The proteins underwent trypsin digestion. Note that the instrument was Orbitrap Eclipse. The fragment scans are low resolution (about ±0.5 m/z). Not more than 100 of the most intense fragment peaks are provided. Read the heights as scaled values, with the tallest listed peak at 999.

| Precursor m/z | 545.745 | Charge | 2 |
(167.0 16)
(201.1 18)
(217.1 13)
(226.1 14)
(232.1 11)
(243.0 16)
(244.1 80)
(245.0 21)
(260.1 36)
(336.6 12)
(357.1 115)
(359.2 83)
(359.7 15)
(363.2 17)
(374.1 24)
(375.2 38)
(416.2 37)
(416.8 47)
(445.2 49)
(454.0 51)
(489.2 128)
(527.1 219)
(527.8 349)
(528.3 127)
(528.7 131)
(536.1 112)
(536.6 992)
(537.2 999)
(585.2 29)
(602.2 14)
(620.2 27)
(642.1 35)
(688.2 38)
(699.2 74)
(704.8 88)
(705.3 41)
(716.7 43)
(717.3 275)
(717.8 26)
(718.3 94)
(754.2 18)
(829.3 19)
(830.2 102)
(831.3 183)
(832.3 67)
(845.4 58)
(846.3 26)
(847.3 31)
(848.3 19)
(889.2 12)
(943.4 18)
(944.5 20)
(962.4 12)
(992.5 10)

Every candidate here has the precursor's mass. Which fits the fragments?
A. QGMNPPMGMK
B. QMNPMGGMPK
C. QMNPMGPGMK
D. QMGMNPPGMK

B, which is QMNPMGGMPK.

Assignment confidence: 0.99
Marked peaks: p-H2O++ 536.6; y7+ 717.3; y8+ 831.3; y5+ 489.2; b3-NH3+ or y3-H2O+ 357.1; b8-NH3+ 830.2; y7++ 359.2; y2+ 244.1; y8+ 13C 832.3; b4-NH3+ 454.0; a7+ 688.2; y3+ 375.2; y8++ 416.2; b2+ 260.1; b6-NH3+ 642.1; b8+ 847.3; b5-NH3+ 585.2; y6+ 620.2; b3+ 374.1; b8+ 13C 848.3; b2-NH3+ 243.0